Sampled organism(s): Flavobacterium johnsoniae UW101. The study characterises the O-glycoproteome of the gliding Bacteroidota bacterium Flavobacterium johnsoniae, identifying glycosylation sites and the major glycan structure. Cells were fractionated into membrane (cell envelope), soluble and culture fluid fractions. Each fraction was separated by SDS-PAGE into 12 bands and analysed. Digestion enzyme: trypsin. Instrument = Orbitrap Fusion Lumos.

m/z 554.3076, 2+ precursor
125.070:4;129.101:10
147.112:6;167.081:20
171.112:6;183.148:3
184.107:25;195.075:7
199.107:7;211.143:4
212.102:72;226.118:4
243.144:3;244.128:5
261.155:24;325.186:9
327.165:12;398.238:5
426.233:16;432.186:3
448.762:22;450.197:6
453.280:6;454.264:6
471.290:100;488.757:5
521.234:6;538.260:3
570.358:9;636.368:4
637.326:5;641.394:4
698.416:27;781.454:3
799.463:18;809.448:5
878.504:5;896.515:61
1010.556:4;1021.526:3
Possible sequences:
1. PNPTGAVPINK | 99%
Elemental formula: C49H82N14O15
Error: -7.0 ppm
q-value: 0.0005
Source protein: Hydrogenase (NiFe) small subunit HydA (Fjoh_3906, A5FD04)
Taxon: Flavobacterium johnsoniae
Neutral mass: 1106.601 Da
Stretches of unproven order: P8-I9
Fragment matches: y1 (147.112) | y2 (261.155) | y4 (471.290) | y5 (570.358) | y6 (641.394) | y7 (698.416) | y8 (799.463) | y9 (896.515) | y9²⁺ (448.762) | y10 (1010.556) | b2 (212.102) | b6 (538.260) | b7 (637.326) | y1-H2O (129.101) | y2-H2O (243.144) | y2-NH3 (244.128) | y4-H2O (453.280) | y4-NH3 (454.264) | y8-H2O (781.454) | y9-H2O (878.504) | b2-NH3 (195.075) | b5-NH3 (450.197) | b6-NH3 (521.234) | a2 (184.107) | int AV (171.112) | int PI-CO (183.148) | int PT (199.107) | int PI (211.143) | int PIN (325.186) | int PTGA (327.165) | int PTGAV (426.233)